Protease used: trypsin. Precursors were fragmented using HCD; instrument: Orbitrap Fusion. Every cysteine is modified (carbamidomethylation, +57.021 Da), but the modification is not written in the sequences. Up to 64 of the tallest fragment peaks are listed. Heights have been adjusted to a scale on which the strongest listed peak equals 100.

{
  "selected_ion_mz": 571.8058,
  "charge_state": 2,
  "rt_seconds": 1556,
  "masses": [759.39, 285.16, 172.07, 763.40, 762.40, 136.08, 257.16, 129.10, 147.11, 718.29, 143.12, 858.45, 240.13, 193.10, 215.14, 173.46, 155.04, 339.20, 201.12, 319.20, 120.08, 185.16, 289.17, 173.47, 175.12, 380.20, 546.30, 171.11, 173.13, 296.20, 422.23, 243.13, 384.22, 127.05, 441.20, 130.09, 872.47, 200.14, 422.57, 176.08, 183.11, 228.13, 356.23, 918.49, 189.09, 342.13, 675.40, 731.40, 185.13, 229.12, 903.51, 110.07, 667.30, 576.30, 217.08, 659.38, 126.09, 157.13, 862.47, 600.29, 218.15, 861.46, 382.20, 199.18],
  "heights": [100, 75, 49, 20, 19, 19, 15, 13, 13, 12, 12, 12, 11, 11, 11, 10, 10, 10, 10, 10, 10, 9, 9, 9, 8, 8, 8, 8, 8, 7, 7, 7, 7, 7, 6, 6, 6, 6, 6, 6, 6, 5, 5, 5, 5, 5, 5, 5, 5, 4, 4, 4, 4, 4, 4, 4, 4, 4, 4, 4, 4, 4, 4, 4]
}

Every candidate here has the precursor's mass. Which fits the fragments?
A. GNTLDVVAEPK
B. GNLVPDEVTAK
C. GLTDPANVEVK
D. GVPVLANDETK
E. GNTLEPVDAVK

GNLVPDEVTAK, candidate B. The number of matched b and y ions is 3 for A, 9 for B, 3 for C, 1 for D and 2 for E.

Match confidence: 99%
Fragment assignments:
129.10: y1-18
130.09: y1-17
147.11: y1
155.04: b2-17
172.07: b2
200.14: y2-18
201.12: y2-17
218.15: y2
228.13: NL internal
229.12: EV internal
257.16: a3
285.16: b3
319.20: y3
342.13: PDE internal
356.23: a4
380.20: y7(2+)
384.22: b4
441.20: VPDE internal
759.39: y7
858.45: y8